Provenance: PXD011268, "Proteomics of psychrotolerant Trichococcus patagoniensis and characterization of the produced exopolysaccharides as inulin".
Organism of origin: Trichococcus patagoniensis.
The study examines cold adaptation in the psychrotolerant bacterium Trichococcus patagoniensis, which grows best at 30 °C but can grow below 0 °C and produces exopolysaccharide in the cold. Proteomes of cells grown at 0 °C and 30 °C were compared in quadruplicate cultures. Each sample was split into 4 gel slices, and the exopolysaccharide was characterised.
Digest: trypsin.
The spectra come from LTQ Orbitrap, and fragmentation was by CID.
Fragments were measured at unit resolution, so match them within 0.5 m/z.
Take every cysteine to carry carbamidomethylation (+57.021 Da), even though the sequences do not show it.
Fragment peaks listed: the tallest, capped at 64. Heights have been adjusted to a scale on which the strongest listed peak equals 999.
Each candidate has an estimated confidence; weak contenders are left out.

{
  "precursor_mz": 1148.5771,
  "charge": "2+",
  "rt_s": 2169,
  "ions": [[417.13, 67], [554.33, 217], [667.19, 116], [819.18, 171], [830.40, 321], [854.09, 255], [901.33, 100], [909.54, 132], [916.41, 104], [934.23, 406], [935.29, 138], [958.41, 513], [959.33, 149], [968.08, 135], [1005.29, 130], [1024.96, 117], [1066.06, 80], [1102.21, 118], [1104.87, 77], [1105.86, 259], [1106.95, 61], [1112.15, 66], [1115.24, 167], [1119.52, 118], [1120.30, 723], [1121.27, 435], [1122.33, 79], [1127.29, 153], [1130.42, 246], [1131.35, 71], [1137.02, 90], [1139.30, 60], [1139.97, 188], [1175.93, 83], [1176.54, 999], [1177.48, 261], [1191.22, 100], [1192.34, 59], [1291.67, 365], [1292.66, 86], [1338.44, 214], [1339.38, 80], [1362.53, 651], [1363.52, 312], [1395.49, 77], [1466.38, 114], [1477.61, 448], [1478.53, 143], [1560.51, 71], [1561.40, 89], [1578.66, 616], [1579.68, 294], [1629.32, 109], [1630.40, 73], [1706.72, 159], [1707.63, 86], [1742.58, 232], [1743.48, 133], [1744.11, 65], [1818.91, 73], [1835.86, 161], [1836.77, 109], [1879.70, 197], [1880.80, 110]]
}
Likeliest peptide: FTIVEKTDADAFGAYLHQGGR - 0.99
Formula: C103H154N28O32
Mass error: +4.9 ppm
Share of listed intensity explained: 80%
Backbone bonds with an ion: 14 of 20
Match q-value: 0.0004
Protein match: Elongation factor Ts (tsf, A0A2T5IK99)
Taxon: Trichococcus patagoniensis
Order not fixed by the main ion series: F1-I3, A11-F12, Q18-R21
Identified fragments: y11 1176.54, b10 1120.30, y13 1362.53, y15 1578.66, y9 958.41, y14 1477.61, b10 M+1 1121.27, b8 934.23, y12 1291.67, y7 830.40, y13 M+1 1363.52, y15 M+1 1579.68, y11 M+1 1177.48, y16^2 854.09, b16 1742.58, y5 554.33, b12 1338.44, b17 1879.70, b7 819.18, y17 1835.86, y16 1706.72, y9 M+1 959.33, y14 M+1 1478.53, b8 M+1 935.29, y18^2 968.08, b16 M+1 1743.48, y17-H2O^2 909.54, b9 1005.29, y6 667.19, b17 M+1 1880.80, y17 M+1 1836.77, b8-H2O 916.41, y8 901.33, y12 M+1 1292.66, y16 M+1 1707.63, b12 M+1 1339.38, y20-H2O^2 1066.06, b13 1395.49, y17-NH3 1818.91, y15-H2O 1560.51, y4 417.13, p-H2O^2 1139.30